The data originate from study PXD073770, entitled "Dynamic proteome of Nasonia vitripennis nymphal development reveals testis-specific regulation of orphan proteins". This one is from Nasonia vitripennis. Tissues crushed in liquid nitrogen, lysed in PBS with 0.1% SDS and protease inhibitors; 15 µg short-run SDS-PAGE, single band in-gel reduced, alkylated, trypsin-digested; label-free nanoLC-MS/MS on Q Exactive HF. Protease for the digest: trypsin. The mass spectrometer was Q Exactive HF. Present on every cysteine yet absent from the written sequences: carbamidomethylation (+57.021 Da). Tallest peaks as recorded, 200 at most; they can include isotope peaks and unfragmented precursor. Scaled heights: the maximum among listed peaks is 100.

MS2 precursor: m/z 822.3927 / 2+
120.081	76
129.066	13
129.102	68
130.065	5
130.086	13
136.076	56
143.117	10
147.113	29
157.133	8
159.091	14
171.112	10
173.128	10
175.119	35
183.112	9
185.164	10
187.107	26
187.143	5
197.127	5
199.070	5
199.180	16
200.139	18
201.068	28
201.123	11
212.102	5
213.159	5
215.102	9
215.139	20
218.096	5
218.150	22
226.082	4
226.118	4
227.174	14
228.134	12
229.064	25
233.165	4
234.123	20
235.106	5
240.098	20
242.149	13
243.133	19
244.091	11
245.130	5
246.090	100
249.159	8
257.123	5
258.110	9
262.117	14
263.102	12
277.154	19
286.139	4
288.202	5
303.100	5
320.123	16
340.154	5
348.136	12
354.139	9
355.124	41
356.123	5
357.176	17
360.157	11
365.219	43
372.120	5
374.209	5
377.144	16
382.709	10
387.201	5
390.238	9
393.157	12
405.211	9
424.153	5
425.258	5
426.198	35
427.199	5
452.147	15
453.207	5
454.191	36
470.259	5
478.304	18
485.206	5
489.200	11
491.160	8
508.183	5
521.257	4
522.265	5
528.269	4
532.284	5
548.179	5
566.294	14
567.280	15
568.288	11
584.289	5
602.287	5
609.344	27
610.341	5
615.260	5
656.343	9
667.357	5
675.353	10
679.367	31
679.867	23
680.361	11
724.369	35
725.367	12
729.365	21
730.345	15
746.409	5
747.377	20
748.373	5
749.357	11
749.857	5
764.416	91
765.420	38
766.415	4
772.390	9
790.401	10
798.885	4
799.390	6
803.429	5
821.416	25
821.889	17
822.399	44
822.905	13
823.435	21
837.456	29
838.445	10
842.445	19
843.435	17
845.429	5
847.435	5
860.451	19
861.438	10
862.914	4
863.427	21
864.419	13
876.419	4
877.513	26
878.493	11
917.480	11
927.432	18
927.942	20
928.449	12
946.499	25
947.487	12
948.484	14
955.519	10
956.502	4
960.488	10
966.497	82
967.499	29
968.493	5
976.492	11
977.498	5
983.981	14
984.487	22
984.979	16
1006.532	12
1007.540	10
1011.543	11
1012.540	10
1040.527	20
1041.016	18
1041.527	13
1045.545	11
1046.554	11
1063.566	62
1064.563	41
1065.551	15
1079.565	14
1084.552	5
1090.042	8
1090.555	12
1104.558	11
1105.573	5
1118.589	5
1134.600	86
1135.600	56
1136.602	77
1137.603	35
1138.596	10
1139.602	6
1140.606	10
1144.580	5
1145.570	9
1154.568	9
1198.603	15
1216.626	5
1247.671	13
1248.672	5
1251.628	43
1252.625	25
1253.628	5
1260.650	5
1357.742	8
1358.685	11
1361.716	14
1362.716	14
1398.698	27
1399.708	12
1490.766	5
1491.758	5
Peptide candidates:
  MNFDGIEIDMLFAK: secure
Modified residues: none | Monoisotopic mass: 1642.7735 Da | Precursor mass error: -1.6 ppm | Share of listed intensity explained: 32% | Bonds covered: 11 of 13 | Protein: Poly(A) polymerase (A0A7M7H6F6) | Protein positions: 164-177 | Residues the ladder does not order: M1-N2, G5-I6
Ions assigned: y1 at 147.113, y2 at 218.150, y3 at 365.219, y4 at 478.304, y5 at 609.344, y6 at 724.369, y7 at 837.456, y8 at 966.497, y10 at 1136.602, y11 at 1251.628, y12 at 1398.698, b2 at 246.090, b3 at 393.157, b4 at 508.183, y1-H2O at 129.102, y1-NH3 at 130.086, y2-H2O at 200.139, y2-NH3 at 201.123, y8-H2O at 948.484, y10-H2O at 1118.589, b2-NH3 at 229.064, b4-NH3 at 491.160, b5-NH3 at 548.179, a2 at 218.096, precursor^2+ at 822.399, DGI internal at 286.139, FDG internal at 320.123, IDM internal at 360.157, NFD internal at 377.144, EIDM internal at 489.200, imm(F) at 120.081, y6 isotope at 725.367, precursor^2+ isotope at 822.905, y8 isotope at 967.499, y10 isotope at 1137.603, y11 isotope at 1252.625, y11 2nd isotope at 1253.628, y12 isotope at 1399.708
Looks chimeric with: QQDVIYLLENIAGELPNQHLR (3+), giving y1 at 175.119, b2 at 257.123, y2 at 288.202, y6 at 764.416, b7 at 860.451, y9 at 1063.566, y10 at 1134.600, b10 at 1216.626, y13 at 1490.766